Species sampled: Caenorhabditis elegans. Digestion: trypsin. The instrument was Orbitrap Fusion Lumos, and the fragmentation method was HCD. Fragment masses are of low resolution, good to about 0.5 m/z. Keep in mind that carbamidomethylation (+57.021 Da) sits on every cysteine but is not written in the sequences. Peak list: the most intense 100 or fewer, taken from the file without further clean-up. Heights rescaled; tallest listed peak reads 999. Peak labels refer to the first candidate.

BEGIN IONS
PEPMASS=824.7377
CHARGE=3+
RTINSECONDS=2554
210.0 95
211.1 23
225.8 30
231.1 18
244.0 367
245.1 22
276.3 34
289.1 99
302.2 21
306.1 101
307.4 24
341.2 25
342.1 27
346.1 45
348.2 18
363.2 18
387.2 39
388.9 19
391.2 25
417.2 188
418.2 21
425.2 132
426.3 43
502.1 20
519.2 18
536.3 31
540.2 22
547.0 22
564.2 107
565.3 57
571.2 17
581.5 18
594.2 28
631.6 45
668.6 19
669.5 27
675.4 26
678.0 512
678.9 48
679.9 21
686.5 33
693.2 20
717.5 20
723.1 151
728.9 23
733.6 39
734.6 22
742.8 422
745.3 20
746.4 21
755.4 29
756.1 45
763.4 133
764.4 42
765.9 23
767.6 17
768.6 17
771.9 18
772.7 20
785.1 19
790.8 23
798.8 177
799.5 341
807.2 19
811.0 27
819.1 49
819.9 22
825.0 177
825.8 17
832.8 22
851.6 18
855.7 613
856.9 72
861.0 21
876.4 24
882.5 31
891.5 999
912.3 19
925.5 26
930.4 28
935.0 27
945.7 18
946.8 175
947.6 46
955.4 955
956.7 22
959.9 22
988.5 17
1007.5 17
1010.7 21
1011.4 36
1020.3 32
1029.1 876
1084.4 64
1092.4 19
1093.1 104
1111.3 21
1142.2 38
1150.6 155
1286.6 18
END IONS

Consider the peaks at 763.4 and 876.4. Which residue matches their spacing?
The interval measures 113.0 and matches leucine or isoleucine (L/I), residue mass 113.1.

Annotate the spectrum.
289.1 b2+, 417.2 b3+, 418.2 b3+ isotope, 425.2 y3+, 426.3 y3+ isotope, 540.2 y4+, 564.2 b4+, 678.0 y11++, 723.1 y18-H2O+++ or y18-NH3+++, 742.8 y12++, 755.4 y6+, 763.4 b6+, 764.4 b6+ isotope, 798.8 y13++, 855.7 y14++, 876.4 b7+, 955.4 y16++

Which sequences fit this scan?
{"(ac)-MDQFQALIEPARQFSKDSYR": 0.99}

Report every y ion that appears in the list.
y3, y4, y6, y11, y12, y13, y14 and y16.